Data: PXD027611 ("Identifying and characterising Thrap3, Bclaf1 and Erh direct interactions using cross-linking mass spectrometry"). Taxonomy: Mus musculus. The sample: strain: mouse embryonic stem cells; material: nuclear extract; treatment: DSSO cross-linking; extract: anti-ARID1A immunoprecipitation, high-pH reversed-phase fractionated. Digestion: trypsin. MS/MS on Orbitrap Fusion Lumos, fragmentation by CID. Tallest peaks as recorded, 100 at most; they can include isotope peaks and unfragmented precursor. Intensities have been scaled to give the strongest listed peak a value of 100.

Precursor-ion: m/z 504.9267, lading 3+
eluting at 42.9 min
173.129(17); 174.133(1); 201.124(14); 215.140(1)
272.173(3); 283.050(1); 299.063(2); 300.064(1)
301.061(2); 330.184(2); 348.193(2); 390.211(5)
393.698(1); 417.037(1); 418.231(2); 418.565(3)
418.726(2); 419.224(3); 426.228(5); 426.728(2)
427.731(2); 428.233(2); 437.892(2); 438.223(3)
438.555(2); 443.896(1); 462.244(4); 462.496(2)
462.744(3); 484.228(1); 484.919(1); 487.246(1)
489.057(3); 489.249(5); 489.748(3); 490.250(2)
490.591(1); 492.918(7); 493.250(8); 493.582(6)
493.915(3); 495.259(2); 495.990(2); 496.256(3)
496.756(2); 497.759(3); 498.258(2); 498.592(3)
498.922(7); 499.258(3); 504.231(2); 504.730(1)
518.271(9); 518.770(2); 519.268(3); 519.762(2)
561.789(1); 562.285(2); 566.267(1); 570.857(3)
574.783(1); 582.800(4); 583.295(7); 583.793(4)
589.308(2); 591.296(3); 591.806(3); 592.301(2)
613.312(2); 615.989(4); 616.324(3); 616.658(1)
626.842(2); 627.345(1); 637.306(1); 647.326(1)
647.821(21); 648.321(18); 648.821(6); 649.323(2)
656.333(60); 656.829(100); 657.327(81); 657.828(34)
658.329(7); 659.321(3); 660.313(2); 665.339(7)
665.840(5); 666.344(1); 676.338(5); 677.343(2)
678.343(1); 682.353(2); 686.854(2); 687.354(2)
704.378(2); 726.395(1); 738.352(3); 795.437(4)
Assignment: SIFQHIQ[-17.0265]SAQSQR
Confidence: fairly high, 90%
PTMs: ammonia loss on Q7
Chemical formula: C65H101N21O21
Calculated monoisotopic mass: 1511.7481 Da
Precursor error: +6.7 ppm
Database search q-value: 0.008
Protein: Thyroid hormone receptor-associated protein 3 (Thrap3, Q569Z6)
Location: 606-618
Taxon: Mus musculus
Precursor neutral mass: 1511.758 Da
Peak labels:
390.21 y3
518.27 y4
589.31 y5
676.34 y6
583.30 y10^2+
656.83 y11^2+
438.22 y11^3+
201.12 b2
348.19 b3
613.31 b5
726.40 b6
419.22 b7^2+
562.29 b10^2+
659.32 y6-NH3
574.78 y10-NH3^2+
647.82 y11-H2O^2+
330.18 b3-H2O
489.25 b9-H2O^2+
173.13 a2
498.92 precursor-H2O^3+
174.13 a2 13C
438.56 y11^3+ 13C
489.75 b9-H2O^2+ 13C
490.25 b9-H2O^2+ 13C2
499.26 precursor-H2O^3+ 13C
583.79 y10^2+ 13C
648.32 y11-H2O^2+ 13C
648.82 y11-H2O^2+ 13C2
649.32 y11-H2O^2+ 13C3
657.33 y11^2+ 13C
657.83 y11^2+ 13C2
658.33 y11^2+ 13C3
677.34 y6 13C
678.34 y6 13C2